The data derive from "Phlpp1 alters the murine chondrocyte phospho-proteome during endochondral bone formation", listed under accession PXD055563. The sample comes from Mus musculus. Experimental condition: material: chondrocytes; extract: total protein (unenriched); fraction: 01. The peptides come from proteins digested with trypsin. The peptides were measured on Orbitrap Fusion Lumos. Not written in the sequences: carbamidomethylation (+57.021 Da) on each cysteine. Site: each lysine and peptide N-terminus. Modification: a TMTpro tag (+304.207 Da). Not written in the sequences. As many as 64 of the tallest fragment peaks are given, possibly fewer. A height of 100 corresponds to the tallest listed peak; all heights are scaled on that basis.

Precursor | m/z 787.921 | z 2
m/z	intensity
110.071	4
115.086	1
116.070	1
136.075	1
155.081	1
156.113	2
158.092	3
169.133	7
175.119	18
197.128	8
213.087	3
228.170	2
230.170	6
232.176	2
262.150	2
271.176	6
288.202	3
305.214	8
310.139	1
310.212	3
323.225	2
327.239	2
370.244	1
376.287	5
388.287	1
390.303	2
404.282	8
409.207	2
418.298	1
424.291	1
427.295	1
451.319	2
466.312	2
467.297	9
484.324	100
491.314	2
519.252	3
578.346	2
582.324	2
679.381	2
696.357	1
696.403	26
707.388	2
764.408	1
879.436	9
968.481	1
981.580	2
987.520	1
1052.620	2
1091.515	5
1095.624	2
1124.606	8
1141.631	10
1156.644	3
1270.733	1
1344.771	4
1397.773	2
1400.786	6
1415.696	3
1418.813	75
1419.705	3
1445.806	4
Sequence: VSSEGDPDPVLR
How sure: 0.99
Mods: only the fixed ones | Chemical formula: C61[13C]7H112N16[15N]2O24 | Calculated mass: 1573.8272 Da | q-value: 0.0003 | Protein: Probable ATP-dependent RNA helicase DHX35 (Dhx35, A2ACQ1) | Protein's organism: Mus musculus | Measured neutral mass: 1573.827 Da | Order not fixed by the main ion series: P7-D8, P9-V10
Fragment assignments: y1-NH3 = 158.092; int. PV-CO = 169.133; y1 = 175.119; int. PV = 197.128; int. DP = 213.087; y2-NH3 = 271.176; y2 = 288.202; whole tag = 305.214; int. PDP = 310.139; int. PVL = 310.212; y3-NH3 = 370.244; a1 = 376.287; b1 = 404.282; int. PDPV = 409.207; y4-H2O = 466.312; y4-NH3 = 467.297; y4 = 484.324; b2 = 491.314; b3 = 578.346; y5-NH3 = 582.324; y6-NH3 = 679.381; y6 = 696.403; b4 = 707.388; b5 = 764.408; b6 = 879.436; b8 = 1091.515